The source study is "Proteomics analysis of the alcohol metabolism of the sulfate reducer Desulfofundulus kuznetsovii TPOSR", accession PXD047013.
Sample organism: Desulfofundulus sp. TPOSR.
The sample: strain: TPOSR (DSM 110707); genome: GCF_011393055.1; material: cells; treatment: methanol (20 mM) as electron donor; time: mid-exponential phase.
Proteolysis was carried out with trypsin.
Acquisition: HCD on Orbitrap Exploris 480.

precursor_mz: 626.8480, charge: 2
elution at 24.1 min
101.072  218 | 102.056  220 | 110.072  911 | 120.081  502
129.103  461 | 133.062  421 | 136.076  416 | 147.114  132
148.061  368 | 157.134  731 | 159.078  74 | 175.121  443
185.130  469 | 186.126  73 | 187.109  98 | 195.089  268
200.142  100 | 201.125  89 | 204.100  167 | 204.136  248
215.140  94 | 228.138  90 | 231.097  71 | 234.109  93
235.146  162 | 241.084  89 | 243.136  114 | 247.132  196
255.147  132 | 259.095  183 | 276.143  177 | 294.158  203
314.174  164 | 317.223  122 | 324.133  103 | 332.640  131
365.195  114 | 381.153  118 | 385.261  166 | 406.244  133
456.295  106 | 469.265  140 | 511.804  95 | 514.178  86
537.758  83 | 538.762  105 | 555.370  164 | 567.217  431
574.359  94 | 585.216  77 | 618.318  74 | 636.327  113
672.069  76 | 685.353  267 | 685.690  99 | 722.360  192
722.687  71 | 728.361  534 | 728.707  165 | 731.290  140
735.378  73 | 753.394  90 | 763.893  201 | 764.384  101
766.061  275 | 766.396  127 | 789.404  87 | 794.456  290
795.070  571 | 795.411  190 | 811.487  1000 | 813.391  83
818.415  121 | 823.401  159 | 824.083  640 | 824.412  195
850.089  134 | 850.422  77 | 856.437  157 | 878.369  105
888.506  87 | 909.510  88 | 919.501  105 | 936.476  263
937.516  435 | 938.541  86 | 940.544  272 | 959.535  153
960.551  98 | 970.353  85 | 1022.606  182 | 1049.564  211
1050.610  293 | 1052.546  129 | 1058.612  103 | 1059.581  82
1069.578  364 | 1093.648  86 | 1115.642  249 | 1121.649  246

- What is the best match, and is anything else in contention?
  1. HGVAWQSGLLGK (99%)

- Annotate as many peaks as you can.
  101.07: Q immonium
110.07: H immonium
129.10: y1-H2O
147.11: y1
186.13: y2-H2O
187.11: y2-NH3
195.09: b2
204.14: y2
276.14: b3-H2O
294.16: b3
317.22: y3
365.20: b4
574.36: y6
823.40: b8
888.51: y8
936.48: b9
959.54: y9
1049.56: b10
1058.61: y10
1115.64: y11

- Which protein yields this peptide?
  M18 family aminopeptidase (SAMN02745219_00808, A0A1M6D3I5, Desulfofundulus thermosubterraneus), residues 398 to 409.